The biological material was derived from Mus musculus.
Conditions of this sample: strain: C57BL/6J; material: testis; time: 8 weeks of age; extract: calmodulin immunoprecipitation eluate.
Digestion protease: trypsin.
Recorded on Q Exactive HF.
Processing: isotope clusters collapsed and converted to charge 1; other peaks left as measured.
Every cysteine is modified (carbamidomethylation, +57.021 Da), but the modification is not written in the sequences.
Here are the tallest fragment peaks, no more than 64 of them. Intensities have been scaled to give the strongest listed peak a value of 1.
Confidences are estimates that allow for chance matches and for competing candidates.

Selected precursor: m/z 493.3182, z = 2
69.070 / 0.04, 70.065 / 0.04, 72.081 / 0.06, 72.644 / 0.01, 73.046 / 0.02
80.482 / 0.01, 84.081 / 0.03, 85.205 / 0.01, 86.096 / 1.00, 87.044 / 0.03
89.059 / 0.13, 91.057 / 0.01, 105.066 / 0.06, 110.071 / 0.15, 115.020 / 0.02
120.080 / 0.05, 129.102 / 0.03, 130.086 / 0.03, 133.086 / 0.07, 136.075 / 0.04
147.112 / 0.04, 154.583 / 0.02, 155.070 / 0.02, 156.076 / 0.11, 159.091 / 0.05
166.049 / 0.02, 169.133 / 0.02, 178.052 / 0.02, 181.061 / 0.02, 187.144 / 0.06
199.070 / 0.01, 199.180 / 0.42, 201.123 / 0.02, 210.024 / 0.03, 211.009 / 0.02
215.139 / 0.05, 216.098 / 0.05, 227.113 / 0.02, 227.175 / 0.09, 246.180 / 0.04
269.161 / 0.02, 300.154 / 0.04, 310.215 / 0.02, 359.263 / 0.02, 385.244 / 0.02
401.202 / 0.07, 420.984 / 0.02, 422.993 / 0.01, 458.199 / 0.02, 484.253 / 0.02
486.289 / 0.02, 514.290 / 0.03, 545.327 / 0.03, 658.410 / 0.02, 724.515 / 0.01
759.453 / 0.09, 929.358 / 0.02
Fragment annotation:
- V immonium, 72.081
- K-17 immonium, 84.081
- L/I immonium, 86.096
- y1-18, 129.102
- y1-17, 130.086
- y1, 147.112
- internal-IT-28, 187.144
- a2, 199.180
- internal-IT, 215.139
- b2, 227.175
- y2, 246.180
- internal-LAD, 300.154
- b3-18, 310.215
- y3, 359.263
- internal-TLAD, 401.202
- y5, 545.327
- y6, 658.410
- y7, 759.453
Best match: IITLADIVK 0.80